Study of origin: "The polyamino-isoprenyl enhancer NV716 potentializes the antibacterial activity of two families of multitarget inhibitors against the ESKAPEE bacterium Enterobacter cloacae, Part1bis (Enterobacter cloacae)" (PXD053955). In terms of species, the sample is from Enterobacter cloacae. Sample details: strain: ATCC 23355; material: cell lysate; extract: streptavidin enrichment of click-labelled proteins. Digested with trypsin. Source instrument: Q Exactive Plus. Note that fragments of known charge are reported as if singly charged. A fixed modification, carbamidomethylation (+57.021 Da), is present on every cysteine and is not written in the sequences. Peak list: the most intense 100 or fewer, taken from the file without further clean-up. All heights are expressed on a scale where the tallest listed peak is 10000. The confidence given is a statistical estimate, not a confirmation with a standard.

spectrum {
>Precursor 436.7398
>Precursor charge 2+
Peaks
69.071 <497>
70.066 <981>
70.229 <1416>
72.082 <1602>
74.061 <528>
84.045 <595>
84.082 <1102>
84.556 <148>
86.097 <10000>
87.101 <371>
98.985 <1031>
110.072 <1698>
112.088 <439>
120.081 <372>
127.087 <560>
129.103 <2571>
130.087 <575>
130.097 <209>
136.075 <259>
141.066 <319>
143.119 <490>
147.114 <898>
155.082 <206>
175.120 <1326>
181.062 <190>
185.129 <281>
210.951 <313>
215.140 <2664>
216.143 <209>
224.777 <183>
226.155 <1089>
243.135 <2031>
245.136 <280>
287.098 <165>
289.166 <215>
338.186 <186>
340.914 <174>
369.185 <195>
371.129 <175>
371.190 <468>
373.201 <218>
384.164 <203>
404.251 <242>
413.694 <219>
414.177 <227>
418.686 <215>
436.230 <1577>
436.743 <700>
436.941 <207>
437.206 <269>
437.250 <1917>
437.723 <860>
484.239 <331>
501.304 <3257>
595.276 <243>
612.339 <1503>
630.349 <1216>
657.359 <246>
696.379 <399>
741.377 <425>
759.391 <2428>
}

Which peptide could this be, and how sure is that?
{"IEEPKEK": 0.98}

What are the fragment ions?
y1 at 147.114, y3 at 404.251, y4 at 501.304, y5 at 630.349, y6 at 759.391, b2 at 243.135, y1-H2O at 129.103, y1-NH3 at 130.087, y5-H2O at 612.339, y6-H2O at 741.377, y6-H2O^2 at 371.190, a2 at 215.140, precursor^2 at 436.743, int(PK) at 226.155, int(EEPK) at 484.239, P immonium at 70.066, E-H2O immonium at 84.045, K-NH3 immonium at 84.082, L/I immonium at 86.097, L/I immonium+i at 87.101, a2+i at 216.143

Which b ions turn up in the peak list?
b2.